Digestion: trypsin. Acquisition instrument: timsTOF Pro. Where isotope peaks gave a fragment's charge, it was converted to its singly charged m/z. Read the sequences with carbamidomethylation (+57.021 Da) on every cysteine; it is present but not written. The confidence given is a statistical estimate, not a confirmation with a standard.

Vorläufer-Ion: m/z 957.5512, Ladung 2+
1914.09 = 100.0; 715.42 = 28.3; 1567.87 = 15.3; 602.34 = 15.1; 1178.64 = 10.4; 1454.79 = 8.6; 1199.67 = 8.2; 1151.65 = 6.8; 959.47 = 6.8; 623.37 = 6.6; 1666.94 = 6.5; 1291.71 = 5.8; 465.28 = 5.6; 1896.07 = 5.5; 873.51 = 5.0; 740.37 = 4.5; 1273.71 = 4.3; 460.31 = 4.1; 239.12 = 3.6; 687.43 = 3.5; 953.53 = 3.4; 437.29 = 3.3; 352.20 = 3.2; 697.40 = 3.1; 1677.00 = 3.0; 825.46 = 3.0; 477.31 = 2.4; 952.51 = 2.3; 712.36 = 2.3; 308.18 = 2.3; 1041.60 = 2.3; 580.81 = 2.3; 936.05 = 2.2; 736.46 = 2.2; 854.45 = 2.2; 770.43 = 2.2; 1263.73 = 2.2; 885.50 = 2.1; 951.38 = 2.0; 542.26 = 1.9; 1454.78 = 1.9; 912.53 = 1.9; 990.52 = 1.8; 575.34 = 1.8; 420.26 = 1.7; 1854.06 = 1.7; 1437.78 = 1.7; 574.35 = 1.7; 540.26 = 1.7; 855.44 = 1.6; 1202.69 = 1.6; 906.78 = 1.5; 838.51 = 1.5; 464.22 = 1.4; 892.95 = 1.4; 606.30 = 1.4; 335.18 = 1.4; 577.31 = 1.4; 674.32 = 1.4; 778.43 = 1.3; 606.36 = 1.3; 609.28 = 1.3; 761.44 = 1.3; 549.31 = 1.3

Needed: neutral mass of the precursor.
1913.088 Da, which is the difference m/z − 1.00728 multiplied by 2.

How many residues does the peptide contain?
Number of residues: 16.

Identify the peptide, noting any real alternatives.
HTLLHIPTQHLYIVTK
Confidence: very strong

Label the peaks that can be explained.
1914.09 p+, 715.42 b6+, 1567.87 b13+, 602.34 b5+, 1178.64 b10+, 1454.79 b12+, 1199.67 y10+, 623.37 y5+, 1666.94 b14+, 1291.71 b11+, 465.28 b4+, 873.51 y7+, 740.37 int PTQHLY, 1273.71 b11-H2O+, 460.31 y4+, 687.43 a6+, 437.29 a4+, 352.20 b3+, 697.40 b6-H2O+, 825.46 b14-NH3++, 1041.60 b9+, 580.81 b10-H2O++, 736.46 y6+, 1263.73 a11+, 574.35 a5+, 577.31 int PTQHL